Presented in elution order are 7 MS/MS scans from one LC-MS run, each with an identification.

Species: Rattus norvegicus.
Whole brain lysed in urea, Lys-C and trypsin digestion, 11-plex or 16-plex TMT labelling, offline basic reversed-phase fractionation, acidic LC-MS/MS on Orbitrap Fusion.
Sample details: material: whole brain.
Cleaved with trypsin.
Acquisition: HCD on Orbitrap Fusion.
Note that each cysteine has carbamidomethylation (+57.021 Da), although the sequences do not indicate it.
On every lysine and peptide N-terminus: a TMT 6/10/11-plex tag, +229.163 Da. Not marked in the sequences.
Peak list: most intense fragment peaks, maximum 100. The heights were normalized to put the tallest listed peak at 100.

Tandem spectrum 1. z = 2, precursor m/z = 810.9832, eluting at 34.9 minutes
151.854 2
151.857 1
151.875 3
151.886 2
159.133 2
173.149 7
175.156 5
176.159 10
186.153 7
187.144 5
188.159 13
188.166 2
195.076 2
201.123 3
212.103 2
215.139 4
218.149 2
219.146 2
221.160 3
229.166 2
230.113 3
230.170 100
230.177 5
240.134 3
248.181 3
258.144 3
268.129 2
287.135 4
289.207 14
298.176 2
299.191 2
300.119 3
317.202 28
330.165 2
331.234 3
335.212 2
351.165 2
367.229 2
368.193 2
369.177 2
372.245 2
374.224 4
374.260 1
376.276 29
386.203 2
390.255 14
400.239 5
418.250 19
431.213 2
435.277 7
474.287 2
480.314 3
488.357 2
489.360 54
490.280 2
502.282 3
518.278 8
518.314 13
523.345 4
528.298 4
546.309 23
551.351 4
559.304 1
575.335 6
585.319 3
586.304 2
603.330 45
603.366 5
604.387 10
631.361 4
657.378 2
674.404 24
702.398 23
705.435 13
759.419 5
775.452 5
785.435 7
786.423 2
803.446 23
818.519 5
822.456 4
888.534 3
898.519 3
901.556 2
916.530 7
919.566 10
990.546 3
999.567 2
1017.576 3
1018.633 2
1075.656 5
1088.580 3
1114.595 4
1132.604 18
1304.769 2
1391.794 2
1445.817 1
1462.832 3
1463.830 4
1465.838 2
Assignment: STQGVTLTDLK
Match confidence: 99%
Modifications: only the fixed ones | Backbone bonds with an ion: 10 of 10
Fragment matches: 187.144 is internal TL-CO | 201.123 is internal VT | 212.103 is internal TQ-H2O | 215.139 is internal TL | 230.113 is internal TQ | 230.170 is tag ion | 240.134 is internal GVT-H2O | 258.144 is internal GVT | 287.135 is internal TQG | 289.207 is a1 | 317.202 is b1 | 330.165 is internal LTD | 376.276 is y1 | 386.203 is internal TQGV | 390.255 is a2 | 400.239 is b2-H2O | 418.250 is b2 | 431.213 is internal TLTD | 489.360 is y2 | 518.314 is a3 | 528.298 is b3-H2O | 546.309 is b3 | 575.335 is a4 | 585.319 is b4-H2O | 586.304 is b4-NH3 | 603.330 is b4 | 604.387 is y3 | 674.404 is a5 | 702.398 is b5 | 705.435 is y4 | 775.452 is a6 | 785.435 is b6-H2O | 786.423 is b6-NH3 | 803.446 is b6 | 818.519 is y5 | 888.534 is a7 | 898.519 is b7-H2O | 901.556 is y6-H2O | 916.530 is b7 | 919.566 is y6 | 999.567 is b8-H2O | 1017.576 is b8 | 1018.633 is y7 | 1075.656 is y8 | 1114.595 is b9-H2O | 1132.604 is b9 | 1304.769 is y10
Probable second peptide in the scan: SSGGLPAPSDFK/2 at m/z 810.95, with 518.278 is b4 | 523.345 is y2 | 631.361 is b5 | 822.456 is y5 | 990.546 is y7

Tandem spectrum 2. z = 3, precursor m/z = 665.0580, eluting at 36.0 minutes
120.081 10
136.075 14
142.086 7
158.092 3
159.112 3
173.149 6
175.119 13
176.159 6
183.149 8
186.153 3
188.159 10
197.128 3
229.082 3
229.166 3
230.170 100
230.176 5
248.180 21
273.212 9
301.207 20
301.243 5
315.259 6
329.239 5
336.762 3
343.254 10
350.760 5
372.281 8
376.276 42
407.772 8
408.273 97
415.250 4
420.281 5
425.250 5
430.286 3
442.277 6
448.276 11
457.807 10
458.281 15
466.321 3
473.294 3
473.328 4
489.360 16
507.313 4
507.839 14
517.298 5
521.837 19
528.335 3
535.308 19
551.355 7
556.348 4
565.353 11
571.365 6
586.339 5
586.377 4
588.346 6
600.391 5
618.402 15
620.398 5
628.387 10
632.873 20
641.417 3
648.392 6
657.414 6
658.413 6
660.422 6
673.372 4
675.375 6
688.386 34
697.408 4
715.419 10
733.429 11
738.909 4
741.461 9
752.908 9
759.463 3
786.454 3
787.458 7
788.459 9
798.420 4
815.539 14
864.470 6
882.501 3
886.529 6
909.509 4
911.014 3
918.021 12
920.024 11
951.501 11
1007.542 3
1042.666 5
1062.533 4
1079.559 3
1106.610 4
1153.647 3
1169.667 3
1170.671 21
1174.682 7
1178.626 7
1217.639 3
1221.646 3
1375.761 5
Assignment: LKDVQSMDELK
Match confidence: 99%
Modifications: only the fixed ones | Backbone bonds with an ion: 10 of 10
Fragment matches: 230.170 is tag ion | 315.259 is a1 | 343.254 is b1 | 350.760 is b2++ | 376.276 is y1 | 408.273 is b3++ | 457.807 is b4++ | 489.360 is y2 | 521.837 is b5++ | 556.348 is b6-H2O++ | 565.353 is b6++ | 600.391 is y3-H2O | 618.402 is y3 | 688.386 is b8++ | 715.419 is y4-H2O | 733.429 is y4 | 752.908 is b9++ | 815.539 is b3 | 864.470 is y5 | 951.501 is y6 | 1042.666 is b5 | 1062.533 is y7-NH3 | 1079.559 is y7 | 1178.626 is y8 | 1375.761 is b8

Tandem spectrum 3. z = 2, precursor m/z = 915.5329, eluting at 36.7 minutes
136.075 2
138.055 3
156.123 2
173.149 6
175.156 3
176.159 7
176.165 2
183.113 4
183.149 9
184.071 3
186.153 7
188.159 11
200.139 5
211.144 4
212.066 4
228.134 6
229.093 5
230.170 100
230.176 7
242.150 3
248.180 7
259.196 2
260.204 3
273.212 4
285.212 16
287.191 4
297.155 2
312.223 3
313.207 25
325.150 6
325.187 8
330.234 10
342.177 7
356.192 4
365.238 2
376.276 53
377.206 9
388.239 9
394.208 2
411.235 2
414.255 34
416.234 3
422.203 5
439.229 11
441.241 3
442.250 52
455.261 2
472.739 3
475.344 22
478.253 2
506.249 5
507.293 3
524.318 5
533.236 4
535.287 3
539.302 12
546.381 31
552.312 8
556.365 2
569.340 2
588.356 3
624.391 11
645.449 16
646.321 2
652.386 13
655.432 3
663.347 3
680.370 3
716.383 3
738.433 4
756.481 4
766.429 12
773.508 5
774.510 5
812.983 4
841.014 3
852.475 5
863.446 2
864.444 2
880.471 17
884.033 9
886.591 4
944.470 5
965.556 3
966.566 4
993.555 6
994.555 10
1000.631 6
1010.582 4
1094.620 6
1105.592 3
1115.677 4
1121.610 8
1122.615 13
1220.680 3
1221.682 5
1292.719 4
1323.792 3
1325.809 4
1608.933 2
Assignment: M[Oxidation]EPLNNLQVAVK
Match confidence: 99%
Modifications: oxidation on M1 | Backbone bonds with an ion: 10 of 11
Fragment matches: 230.170 is tag ion | 325.187 is internal PLN | 342.177 is internal LNN | 356.192 is internal NLQ | 376.276 is y1 | 377.206 is b1 | 439.229 is internal PLNN | 442.250 is b2-CH4SO | 455.261 is internal LNNL | 475.344 is y2 | 478.253 is a2 | 506.249 is b2 | 539.302 is b3-CH4SO | 546.381 is y3 | 552.312 is internal PLNNL | 645.449 is y4 | 652.386 is b4-CH4SO | 680.370 is internal PLNNLQ | 716.383 is b4 | 756.481 is y5-NH3 | 766.429 is b5-CH4SO | 773.508 is y5 | 880.471 is b6-CH4SO | 886.591 is y6 | 944.470 is b6 | 993.555 is b7-CH4SO | 1000.631 is y7 | 1121.610 is b8-CH4SO | 1220.680 is b9-CH4SO | 1221.682 is b9-CH4SO iso1

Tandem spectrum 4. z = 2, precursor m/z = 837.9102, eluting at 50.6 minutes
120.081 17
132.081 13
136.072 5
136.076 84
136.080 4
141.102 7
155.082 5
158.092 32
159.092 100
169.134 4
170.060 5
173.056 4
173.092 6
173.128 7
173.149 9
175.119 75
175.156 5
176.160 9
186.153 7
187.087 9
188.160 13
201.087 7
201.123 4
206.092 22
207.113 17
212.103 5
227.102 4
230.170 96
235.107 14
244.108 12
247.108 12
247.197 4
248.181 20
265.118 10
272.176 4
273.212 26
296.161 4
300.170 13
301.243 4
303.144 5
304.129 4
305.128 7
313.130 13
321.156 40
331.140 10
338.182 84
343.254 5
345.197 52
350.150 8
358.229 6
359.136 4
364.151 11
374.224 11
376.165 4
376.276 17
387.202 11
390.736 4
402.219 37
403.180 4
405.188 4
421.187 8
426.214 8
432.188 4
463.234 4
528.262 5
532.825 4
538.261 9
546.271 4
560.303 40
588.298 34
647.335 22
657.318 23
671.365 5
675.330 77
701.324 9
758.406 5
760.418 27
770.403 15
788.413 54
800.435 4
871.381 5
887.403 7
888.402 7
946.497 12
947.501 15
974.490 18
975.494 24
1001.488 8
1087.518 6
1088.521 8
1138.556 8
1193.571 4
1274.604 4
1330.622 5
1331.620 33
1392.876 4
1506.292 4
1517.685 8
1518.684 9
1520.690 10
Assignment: DGWSLWYAEYR
Match confidence: 99%
Modifications: only the fixed ones | Backbone bonds with an ion: 9 of 10
Fragment matches: 136.076 is Y immonium | 158.092 is y1-NH3 | 159.092 is W immonium | 173.092 is internal AE-CO | 173.128 is internal SL-CO | 175.119 is y1 | 201.087 is internal AE | 201.123 is internal SL | 207.113 is internal YA-CO | 230.170 is tag ion | 235.107 is internal YA | 244.108 is internal GW | 272.176 is internal LW-CO | 300.170 is internal LW | 313.130 is internal GWS-H2O | 321.156 is y2-NH3 | 331.140 is internal GWS | 338.182 is y2 | 345.197 is b1 | 350.150 is internal WY | 364.151 is internal YAE | 374.224 is a2 | 387.202 is internal WSL | 402.219 is b2 | 421.187 is internal WYA | 463.234 is internal LWY | 538.261 is y4 | 560.303 is a3 | 588.298 is b3 | 647.335 is a4 | 657.318 is b4-H2O | 675.330 is b4 | 701.324 is y5 | 760.418 is a5 | 770.403 is b5-H2O | 788.413 is b5 | 887.403 is y6 | 888.402 is y6 iso1 | 946.497 is a6 | 974.490 is b6 | 1087.518 is y8 | 1330.622 is y10

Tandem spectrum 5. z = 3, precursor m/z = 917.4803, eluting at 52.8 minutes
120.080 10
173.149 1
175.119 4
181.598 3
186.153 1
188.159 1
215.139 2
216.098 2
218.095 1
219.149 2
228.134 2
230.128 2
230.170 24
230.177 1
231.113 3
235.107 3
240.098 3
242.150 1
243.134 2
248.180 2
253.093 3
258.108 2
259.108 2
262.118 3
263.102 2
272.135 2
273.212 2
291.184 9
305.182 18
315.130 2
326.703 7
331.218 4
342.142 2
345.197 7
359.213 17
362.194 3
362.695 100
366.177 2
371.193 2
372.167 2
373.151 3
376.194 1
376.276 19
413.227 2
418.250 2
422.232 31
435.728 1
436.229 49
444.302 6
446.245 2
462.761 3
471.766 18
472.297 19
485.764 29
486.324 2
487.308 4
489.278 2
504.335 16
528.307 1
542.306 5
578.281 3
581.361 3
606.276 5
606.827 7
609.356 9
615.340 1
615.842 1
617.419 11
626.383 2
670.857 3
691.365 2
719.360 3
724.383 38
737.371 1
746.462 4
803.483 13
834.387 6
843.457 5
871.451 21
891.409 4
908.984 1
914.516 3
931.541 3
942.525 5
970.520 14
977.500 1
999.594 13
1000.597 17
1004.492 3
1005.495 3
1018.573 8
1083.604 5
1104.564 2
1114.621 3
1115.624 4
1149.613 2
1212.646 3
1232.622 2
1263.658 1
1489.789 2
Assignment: EIHDFVLEQFNMSQGELQK
Match confidence: 99%
Modifications: only the fixed ones | Backbone bonds with an ion: 18 of 18
Fragment matches: 120.080 is F immonium | 215.139 is internal LE-CO | 216.098 is internal SQ | 230.170 is tag ion | 235.107 is internal DF-CO | 240.098 is internal EQ-H2O | 242.150 is internal LQ | 243.134 is internal LE | 253.093 is internal HD | 258.108 is internal EQ | 262.118 is internal FN | 263.102 is internal DF | 305.182 is b3++ | 315.130 is internal QGE | 331.218 is a1 | 359.213 is b1 | 362.695 is b4++ | 366.177 is internal IHD | 371.193 is internal LEQ | 376.276 is y1 | 436.229 is b5++ | 444.302 is a2 | 472.297 is b2 | 485.764 is b6++ | 486.324 is y2-H2O | 487.308 is y2-NH3 | 504.335 is y2 | 542.306 is b7++ | 581.361 is a3 | 606.827 is b8++ | 609.356 is b3 | 617.419 is y3 | 670.857 is b9++ | 724.383 is b4 | 746.462 is y4 | 803.483 is y5 | 843.457 is a5 | 871.451 is b5 | 914.516 is y6-NH3 | 931.541 is y6 | 942.525 is a6 | 970.520 is b6 | 1018.573 is y7 | 1083.604 is b7 | 1149.613 is y8 | 1212.646 is b8 | 1263.658 is y9

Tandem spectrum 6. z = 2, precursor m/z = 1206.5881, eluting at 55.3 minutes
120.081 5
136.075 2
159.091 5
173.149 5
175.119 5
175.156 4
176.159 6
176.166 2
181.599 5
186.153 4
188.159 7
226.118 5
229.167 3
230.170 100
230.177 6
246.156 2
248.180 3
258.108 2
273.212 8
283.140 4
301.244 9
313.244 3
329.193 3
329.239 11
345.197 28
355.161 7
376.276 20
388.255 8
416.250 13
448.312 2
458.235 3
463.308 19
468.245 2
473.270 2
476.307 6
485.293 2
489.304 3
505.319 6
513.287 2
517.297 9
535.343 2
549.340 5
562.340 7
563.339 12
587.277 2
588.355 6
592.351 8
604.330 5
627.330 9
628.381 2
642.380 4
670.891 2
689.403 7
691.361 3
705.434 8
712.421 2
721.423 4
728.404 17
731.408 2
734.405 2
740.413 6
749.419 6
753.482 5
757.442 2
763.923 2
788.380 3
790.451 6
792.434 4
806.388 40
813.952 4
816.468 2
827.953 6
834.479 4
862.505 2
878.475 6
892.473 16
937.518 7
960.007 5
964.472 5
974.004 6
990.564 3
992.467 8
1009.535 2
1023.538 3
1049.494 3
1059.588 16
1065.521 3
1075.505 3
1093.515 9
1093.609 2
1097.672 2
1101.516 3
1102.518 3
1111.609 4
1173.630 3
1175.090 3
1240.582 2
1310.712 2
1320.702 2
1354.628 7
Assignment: VFSWLQQEGQLSEEEM[Oxidation]AR
Match confidence: 90%
Modifications: oxidation on M16 | Backbone bonds with an ion: 8 of 17
Fragment matches: 120.081 is F immonium | 159.091 is W immonium | 175.119 is y1 | 230.170 is tag ion | 246.156 is y2 | 301.244 is a1 | 329.193 is y3-CH4SO | 329.239 is b1 | 448.312 is a2 | 458.235 is y4-CH4SO | 476.307 is b2 | 535.343 is a3 | 563.339 is b3 | 587.277 is y5-CH4SO | 721.423 is a4 | 731.408 is b4-H2O | 749.419 is b4 | 862.505 is b5 | 990.564 is b6 | 1101.516 is y10-CH4SO | 1102.518 is y10-CH4SO iso1
Probable second peptide in the scan: DPANIKWGDAGAEYVVESTGVFTTM[Oxidation]EK/3 at m/z 1206.96, with 376.276 is y1 | 505.319 is y2 | 513.287 is b3 | 627.330 is b4 | 740.413 is b5 | 1097.672 is b6

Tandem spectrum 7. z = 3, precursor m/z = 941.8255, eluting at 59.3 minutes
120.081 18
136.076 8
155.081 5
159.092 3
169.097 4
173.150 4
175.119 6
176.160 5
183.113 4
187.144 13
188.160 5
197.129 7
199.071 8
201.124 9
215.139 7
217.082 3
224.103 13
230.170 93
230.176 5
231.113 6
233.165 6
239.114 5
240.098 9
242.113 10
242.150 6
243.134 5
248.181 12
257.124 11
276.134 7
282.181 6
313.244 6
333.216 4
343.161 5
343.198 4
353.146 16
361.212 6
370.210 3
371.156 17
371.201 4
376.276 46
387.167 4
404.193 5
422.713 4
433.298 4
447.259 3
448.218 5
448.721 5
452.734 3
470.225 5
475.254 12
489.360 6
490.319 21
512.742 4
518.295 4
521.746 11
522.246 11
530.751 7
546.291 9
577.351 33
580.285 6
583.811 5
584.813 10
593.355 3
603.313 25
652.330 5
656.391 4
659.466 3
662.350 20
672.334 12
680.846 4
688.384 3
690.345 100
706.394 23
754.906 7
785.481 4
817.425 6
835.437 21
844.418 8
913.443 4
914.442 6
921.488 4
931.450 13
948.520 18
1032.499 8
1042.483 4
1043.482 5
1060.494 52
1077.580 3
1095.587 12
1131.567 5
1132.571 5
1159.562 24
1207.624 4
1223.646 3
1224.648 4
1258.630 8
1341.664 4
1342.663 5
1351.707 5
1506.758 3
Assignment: MNAGSPGSEVVTLQQFLEESNK
Match confidence: 99%
Modifications: only the fixed ones | Backbone bonds with an ion: 19 of 21
Fragment matches: 120.081 is F immonium | 155.081 is internal PG | 183.113 is internal VT-H2O | 187.144 is internal TL-CO | 197.129 is internal TL-H2O | 199.071 is internal SE-H2O | 201.124 is internal VT | 215.139 is internal TL | 217.082 is internal SE | 224.103 is internal GSP-H2O | 230.170 is tag ion | 242.113 is internal GSP | 242.150 is internal LQ | 243.134 is internal LE | 257.124 is internal QQ | 276.134 is internal QF | 333.216 is a1 | 343.198 is internal TLQ | 361.212 is b1 | 370.210 is internal LQQ | 371.156 is internal PGSE | 376.276 is y1 | 404.193 is internal QQF | 447.259 is a2 | 470.225 is internal PGSEV | 475.254 is b2 | 490.319 is y2 | 518.295 is a3 | 546.291 is b3 | 577.351 is y3 | 603.313 is b4 | 662.350 is a5 | 672.334 is b5-H2O | 688.384 is y4-H2O | 690.345 is b5 | 706.394 is y4 | 817.425 is y5-H2O | 835.437 is y5 | 844.418 is b7 | 913.443 is b8-H2O | 931.450 is b8 | 948.520 is y6 | 1032.499 is a9 | 1042.483 is b9-H2O | 1043.482 is b9-H2O iso1 | 1060.494 is b9 | 1077.580 is y7-H2O | 1095.587 is y7 | 1131.567 is a10 | 1132.571 is a10 iso1 | 1159.562 is b10 | 1223.646 is y8 | 1224.648 is y8 iso1 | 1258.630 is b11 | 1341.664 is b12-H2O | 1342.663 is b12-NH3 | 1351.707 is y9